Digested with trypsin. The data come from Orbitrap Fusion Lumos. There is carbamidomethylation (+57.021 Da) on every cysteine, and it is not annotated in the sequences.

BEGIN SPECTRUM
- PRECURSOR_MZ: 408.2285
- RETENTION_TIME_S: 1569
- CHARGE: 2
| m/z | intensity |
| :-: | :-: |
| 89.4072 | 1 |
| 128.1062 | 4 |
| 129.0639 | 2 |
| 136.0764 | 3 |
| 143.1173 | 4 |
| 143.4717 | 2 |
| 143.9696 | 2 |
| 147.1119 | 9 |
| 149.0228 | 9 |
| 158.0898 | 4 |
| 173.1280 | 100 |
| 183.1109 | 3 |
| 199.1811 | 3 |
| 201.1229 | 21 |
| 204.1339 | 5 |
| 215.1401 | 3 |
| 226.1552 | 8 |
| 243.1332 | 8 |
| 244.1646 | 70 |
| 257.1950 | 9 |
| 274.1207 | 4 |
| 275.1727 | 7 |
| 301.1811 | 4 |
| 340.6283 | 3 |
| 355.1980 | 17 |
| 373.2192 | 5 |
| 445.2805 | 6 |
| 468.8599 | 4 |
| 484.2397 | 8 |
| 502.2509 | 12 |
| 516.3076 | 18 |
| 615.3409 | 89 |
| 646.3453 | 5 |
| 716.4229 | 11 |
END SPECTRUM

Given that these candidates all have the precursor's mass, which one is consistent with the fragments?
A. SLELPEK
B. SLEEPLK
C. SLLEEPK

C, i.e. SLLEEPK. Count of matched b and y ions: 3 for A, 3 for B and 5 for C.

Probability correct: 0.90
Peak labels:
| m/z | ion |
|---|---|
| 147.1119 | y1 |
| 173.1280 | a2 |
| 183.1109 | b2-H2O |
| 201.1229 | b2 |
| 215.1401 | LE-CO internal |
| 226.1552 | y2-H2O |
| 243.1332 | LE internal |
| 244.1646 | y2 |
| 355.1980 | y3-H2O |
| 484.2397 | y4-H2O |
| 502.2509 | y4 |
| 615.3409 | y5 |